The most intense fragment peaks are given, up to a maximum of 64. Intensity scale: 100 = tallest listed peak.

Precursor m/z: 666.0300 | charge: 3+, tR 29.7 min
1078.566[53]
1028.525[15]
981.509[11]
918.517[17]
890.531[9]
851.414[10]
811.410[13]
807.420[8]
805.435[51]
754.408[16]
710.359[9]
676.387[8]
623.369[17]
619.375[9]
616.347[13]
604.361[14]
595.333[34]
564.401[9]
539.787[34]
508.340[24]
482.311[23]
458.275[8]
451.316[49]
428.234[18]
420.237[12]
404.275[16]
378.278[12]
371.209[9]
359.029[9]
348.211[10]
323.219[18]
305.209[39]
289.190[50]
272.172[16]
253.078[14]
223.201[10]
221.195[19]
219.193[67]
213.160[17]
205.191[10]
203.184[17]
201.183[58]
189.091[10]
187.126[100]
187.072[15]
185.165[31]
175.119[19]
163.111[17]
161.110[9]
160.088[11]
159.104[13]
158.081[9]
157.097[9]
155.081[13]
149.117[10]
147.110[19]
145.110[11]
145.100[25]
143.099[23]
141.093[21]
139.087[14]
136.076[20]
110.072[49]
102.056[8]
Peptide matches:
1) K[iTRAQ8plex]GEGEIPGLTDHSVPR, probability 0.98
Modified residues: an iTRAQ 8-plex tag on K1; Error: -0.5 ppm; Intensity explained: 26%; Backbone bonds with an ion: 11 of 15; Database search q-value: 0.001; Residues the ladder does not order: K1-E3, G8-L9, S13-V14
Marked peaks: [(175.119, "y1"), (272.172, "y2"), (458.275, "y4"), (595.333, "y5"), (710.359, "y6"), (811.410, "y7"), (981.509, "y9"), (1078.566, "y10"), (539.787, "y10++"), (619.375, "b3"), (676.387, "b4"), (805.435, "b5"), (918.517, "b6"), (890.531, "a6"), (102.056, "immonium E"), (110.072, "immonium H")]

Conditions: The sample was obtained from Penaeus vannamei. Conditions of this sample: material: hepatopancreas; treatment: white spot syndrome virus infection; time: 12 h post infection. The digest was prepared with trypsin. MS instrument: Q Exactive HF.